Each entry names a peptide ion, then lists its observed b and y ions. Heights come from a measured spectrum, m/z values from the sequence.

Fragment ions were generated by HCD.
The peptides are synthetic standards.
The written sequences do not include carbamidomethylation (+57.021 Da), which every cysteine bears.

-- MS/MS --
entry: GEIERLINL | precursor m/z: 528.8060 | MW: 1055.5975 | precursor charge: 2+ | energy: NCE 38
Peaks
925.510 = 38 = b8
870.541 = 83 = y7
811.467 = 45 = b7
757.457 = 86 = y6
698.383 = 74 = b6
628.414 = 24 = y5
585.299 = 100 = b5
429.198 = 4 = b4
406.237 = 1 = b7²⁺
359.229 = 2 = y3
349.695 = 1 = b6²⁺
300.155 = 9 = b3
293.153 = 4 = b5²⁺
246.145 = 36 = y2
187.071 = 56 = b2
132.102 = 31 = y1

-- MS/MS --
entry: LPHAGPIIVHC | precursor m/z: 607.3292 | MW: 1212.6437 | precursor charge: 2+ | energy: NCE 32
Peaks
1003.514 = 26 = y9
898.551 = 25 = b9
866.455 = 31 = y8
799.482 = 11 = b8
795.418 = 39 = y7
738.397 = 8 = y6
686.398 = 9 = b7
550.787 = 41 = y10²⁺
528.260 = 9 = y4
518.309 = 5 = b10²⁺
502.261 = 100 = y9²⁺
476.262 = 8 = b5
419.240 = 15 = b4
415.176 = 20 = y3
348.203 = 20 = b3
316.107 = 77 = y2
211.144 = 11 = b2
179.048 = 17 = y1

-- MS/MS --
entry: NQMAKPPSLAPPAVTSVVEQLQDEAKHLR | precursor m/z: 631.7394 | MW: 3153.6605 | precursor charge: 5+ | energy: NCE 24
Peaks
1109.606 = 1 = y9
1059.071 = 2 = y19²⁺
1038.540 = 21 = b10
1010.545 = 5 = y18²⁺
996.522 = 2 = y8
967.503 = 1 = b9
962.018 = 2 = y17²⁺
926.500 = 3 = y16²⁺
876.966 = 31 = y15²⁺
868.464 = 2 = y7
845.453 = 1 = b17²⁺
826.442 = 36 = y14²⁺
795.919 = 2 = b16²⁺
782.926 = 25 = y13²⁺
753.437 = 1 = y6
752.403 = 3 = b15²⁺
733.392 = 100 = y12²⁺
706.383 = 28 = y19³⁺
701.879 = 14 = b14²⁺
683.857 = 55 = y11²⁺
674.032 = 2 = y18³⁺
652.345 = 28 = b13²⁺
619.336 = 19 = y10²⁺
618.002 = 1 = y16³⁺
616.826 = 3 = b12²⁺
584.979 = 9 = y15³⁺
573.281 = 3 = b5
568.300 = 7 = b11²⁺
555.307 = 9 = y9²⁺
551.297 = 3 = y14³⁺
522.286 = 5 = y13³⁺
519.774 = 8 = b10²⁺
498.765 = 4 = y8²⁺
489.263 = 10 = y12³⁺
484.255 = 2 = b9²⁺
456.241 = 1 = y11³⁺
445.186 = 4 = b4
425.262 = 3 = y3
374.149 = 6 = b3
243.109 = 19 = b2
175.119 = 2 = y1

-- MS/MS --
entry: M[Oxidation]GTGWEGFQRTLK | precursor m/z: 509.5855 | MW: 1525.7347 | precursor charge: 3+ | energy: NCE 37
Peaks
1221.637 = 4 = y10
1164.616 = 3 = y9
978.537 = 55 = y8
849.494 = 100 = y7
792.473 = 22 = y6
690.357 = 8 = y12²⁺
661.846 = 8 = y11²⁺
645.404 = 51 = y5
611.322 = 32 = y10²⁺
582.812 = 17 = y9²⁺
517.346 = 23 = y4
489.772 = 36 = y8²⁺
425.251 = 46 = y7²⁺
396.740 = 11 = y6²⁺
361.245 = 9 = y3
323.206 = 4 = y5²⁺
306.112 = 6 = b3
260.197 = 12 = y2
205.064 = 47 = b2
147.113 = 86 = y1

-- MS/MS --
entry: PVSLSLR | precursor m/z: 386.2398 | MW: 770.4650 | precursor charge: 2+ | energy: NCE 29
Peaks
597.361 = 2 = b6
488.319 = 100 = y4
397.245 = 1 = b4
375.235 = 32 = y3
288.203 = 3 = y2
284.160 = 9 = b3
197.128 = 11 = b2
175.119 = 16 = y1

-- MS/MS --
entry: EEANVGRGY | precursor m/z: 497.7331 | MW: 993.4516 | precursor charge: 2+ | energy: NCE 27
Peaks
865.416 = 3 = y8
813.385 = 2 = b8
736.374 = 50 = y7
665.337 = 33 = y6
551.294 = 35 = y5
543.241 = 2 = b5
452.225 = 100 = y4
444.173 = 3 = b4
407.196 = 1 = b8²⁺
395.204 = 6 = y3
368.690 = 2 = y7²⁺
333.172 = 3 = y6²⁺
330.130 = 3 = b3
259.092 = 16 = b2
239.103 = 6 = y2
182.081 = 4 = y1

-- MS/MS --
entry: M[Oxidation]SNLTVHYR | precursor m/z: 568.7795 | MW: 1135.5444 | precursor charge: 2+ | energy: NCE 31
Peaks
989.516 = 27 = y8
962.440 = 2 = b8
902.484 = 51 = y7
799.377 = 3 = b7
788.441 = 46 = y6
675.357 = 100 = y5
662.318 = 2 = b6
574.310 = 46 = y4
563.249 = 2 = b5
495.262 = 7 = y8²⁺
475.241 = 64 = y3
462.202 = 15 = b4
451.746 = 10 = y7²⁺
394.724 = 7 = y6²⁺
349.118 = 23 = b3
338.182 = 36 = y2
235.075 = 45 = b2
175.119 = 18 = y1

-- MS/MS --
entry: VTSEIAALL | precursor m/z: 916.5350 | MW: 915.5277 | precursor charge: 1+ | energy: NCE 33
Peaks
785.440 = 10 = b8
672.356 = 70 = b7
601.319 = 60 = b6
530.282 = 37 = b5
417.198 = 100 = b4
245.186 = 14 = y2
201.123 = 38 = b2

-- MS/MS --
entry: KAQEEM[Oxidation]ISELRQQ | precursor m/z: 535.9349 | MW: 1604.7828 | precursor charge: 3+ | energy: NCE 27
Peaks
1062.477 = 5 = b9
933.435 = 3 = b8
873.479 = 14 = y7
846.403 = 25 = b7
760.395 = 100 = y6
739.351 = 2 = y12²⁺
733.319 = 77 = b6
730.364 = 16 = b12²⁺
673.363 = 76 = y5
666.335 = 13 = b11²⁺
586.283 = 24 = b5
544.320 = 63 = y4
531.742 = 2 = b9²⁺
510.761 = 2 = y8²⁺
467.221 = 32 = b8²⁺
457.241 = 6 = b4
437.243 = 4 = y7²⁺
431.236 = 27 = y3
423.705 = 3 = b7²⁺
380.701 = 10 = y6²⁺
367.163 = 49 = b6²⁺
337.185 = 2 = y5²⁺
328.198 = 9 = b3
293.645 = 5 = b5²⁺
275.135 = 3 = y2
272.664 = 4 = y4²⁺
200.139 = 5 = b2
147.076 = 13 = y1

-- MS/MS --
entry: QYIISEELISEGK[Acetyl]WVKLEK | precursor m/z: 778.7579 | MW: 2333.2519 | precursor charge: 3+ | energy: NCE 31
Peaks
1471.852 = 4 = y12
1358.768 = 33 = y11
1245.684 = 100 = y10
1158.652 = 31 = y9
1029.609 = 42 = y8
1022.072 = 26 = y17²⁺
972.588 = 12 = y7
965.530 = 39 = y16²⁺
908.988 = 78 = y15²⁺
865.472 = 14 = y14²⁺
863.415 = 4 = b7
802.482 = 24 = y6
800.951 = 13 = y13²⁺
736.430 = 17 = y12²⁺
679.888 = 17 = y11²⁺
623.346 = 23 = y10²⁺
616.403 = 16 = y5
579.830 = 3 = y9²⁺
517.334 = 37 = y4
515.308 = 10 = y8²⁺
405.213 = 23 = b3
389.239 = 25 = y3
292.129 = 35 = b2
276.155 = 19 = y2
147.113 = 28 = y1

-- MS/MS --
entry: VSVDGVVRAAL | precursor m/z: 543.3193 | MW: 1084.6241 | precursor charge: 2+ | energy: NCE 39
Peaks
986.563 = 34 = y10
954.537 = 2 = b10
899.531 = 35 = y9
883.500 = 1 = b9
812.462 = 2 = b8
800.462 = 100 = y8
685.436 = 97 = y7
628.414 = 9 = y6
557.293 = 1 = b6
529.346 = 33 = y5
458.225 = 2 = b5
430.277 = 11 = y4
401.203 = 2 = b4
286.176 = 1 = b3
203.139 = 4 = y2
187.108 = 53 = b2
132.102 = 9 = y1

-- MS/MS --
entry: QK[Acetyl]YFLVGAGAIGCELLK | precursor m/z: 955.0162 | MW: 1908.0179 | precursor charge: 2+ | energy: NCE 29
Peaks
1610.861 = 13 = y15
1447.798 = 14 = y14
1300.729 = 16 = y13
1187.645 = 43 = y12
1088.577 = 100 = y11
1031.555 = 12 = y10
960.518 = 34 = y9
903.497 = 7 = y8
832.460 = 15 = y7
821.456 = 6 = b6
722.387 = 9 = b5
719.376 = 33 = y6
662.354 = 6 = y5
609.303 = 13 = b4
502.324 = 7 = y4
462.235 = 23 = b3
373.281 = 6 = y3
299.171 = 49 = b2
260.197 = 8 = y2
147.113 = 7 = y1

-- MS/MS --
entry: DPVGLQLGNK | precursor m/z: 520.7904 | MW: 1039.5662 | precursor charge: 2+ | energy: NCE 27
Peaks
828.494 = 23 = y8
780.425 = 2 = b8
729.425 = 100 = y7
723.404 = 4 = b7
672.404 = 13 = y6
610.320 = 5 = b6
559.320 = 16 = y5
482.261 = 10 = b5
463.277 = 37 = y9²⁺
431.261 = 15 = y4
414.751 = 11 = y8²⁺
369.177 = 16 = b4
318.177 = 17 = y3
312.155 = 34 = b3
261.156 = 5 = y2
213.087 = 42 = b2
147.113 = 4 = y1

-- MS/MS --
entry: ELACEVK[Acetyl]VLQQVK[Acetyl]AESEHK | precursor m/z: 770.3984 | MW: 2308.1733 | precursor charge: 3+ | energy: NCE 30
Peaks
1437.770 = 28 = y12
1338.701 = 52 = y11
1225.617 = 45 = y10
1097.559 = 53 = y9
1034.031 = 36 = y17²⁺
998.512 = 12 = y16²⁺
971.487 = 12 = b8
969.500 = 66 = y8
918.497 = 34 = y15²⁺
872.418 = 9 = b7
870.432 = 100 = y7
853.975 = 45 = y14²⁺
804.441 = 47 = y13²⁺
719.388 = 38 = y12²⁺
700.326 = 85 = y6
669.854 = 30 = y11²⁺
629.289 = 26 = y5
603.244 = 7 = b5
549.283 = 10 = y9²⁺
500.246 = 41 = y4
436.713 = 9 = b7²⁺
435.719 = 9 = y7²⁺
284.172 = 31 = y2
243.134 = 58 = b2
147.113 = 30 = y1